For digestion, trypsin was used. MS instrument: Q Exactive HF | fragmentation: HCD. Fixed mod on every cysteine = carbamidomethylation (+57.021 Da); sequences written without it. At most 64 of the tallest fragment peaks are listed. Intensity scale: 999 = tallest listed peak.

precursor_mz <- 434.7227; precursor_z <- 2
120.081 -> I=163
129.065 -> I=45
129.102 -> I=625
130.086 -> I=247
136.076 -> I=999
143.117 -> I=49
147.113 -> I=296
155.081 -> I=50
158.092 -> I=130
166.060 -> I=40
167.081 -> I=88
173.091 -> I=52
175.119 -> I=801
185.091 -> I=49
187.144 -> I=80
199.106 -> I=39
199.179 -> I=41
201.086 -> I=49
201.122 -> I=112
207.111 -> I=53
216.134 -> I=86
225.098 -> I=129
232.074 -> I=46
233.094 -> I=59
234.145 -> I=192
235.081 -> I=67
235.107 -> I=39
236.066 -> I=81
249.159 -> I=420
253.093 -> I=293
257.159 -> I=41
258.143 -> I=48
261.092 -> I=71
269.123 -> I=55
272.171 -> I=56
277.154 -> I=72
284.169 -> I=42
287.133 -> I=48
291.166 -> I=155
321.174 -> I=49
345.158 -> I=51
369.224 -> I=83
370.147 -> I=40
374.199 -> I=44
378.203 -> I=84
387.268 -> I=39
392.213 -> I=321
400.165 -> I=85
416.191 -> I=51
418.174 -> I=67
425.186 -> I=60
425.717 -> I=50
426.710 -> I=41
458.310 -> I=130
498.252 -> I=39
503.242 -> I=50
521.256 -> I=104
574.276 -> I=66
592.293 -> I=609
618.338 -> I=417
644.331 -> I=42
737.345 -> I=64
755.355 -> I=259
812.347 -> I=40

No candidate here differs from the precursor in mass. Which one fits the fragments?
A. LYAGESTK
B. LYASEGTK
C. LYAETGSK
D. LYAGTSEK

Best fit: C
b and y ions that find a matching peak: 5 for A, 5 for B, 8 for C and 5 for D.

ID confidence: 99%
Marked peaks:
129.102 y1-H2O
130.086 y1-NH3
136.076 imm Y
147.113 y1
173.091 int AE-CO
201.086 int AE
207.111 int YA-CO
216.134 y2-H2O
234.145 y2
235.107 int YA
249.159 a2
277.154 b2
291.166 y3
374.199 y4-H2O
392.213 y4
425.717 precursor-H2O 2+
503.242 y5-H2O
521.256 y5
574.276 y6-H2O
592.293 y6
737.345 y7-H2O
755.355 y7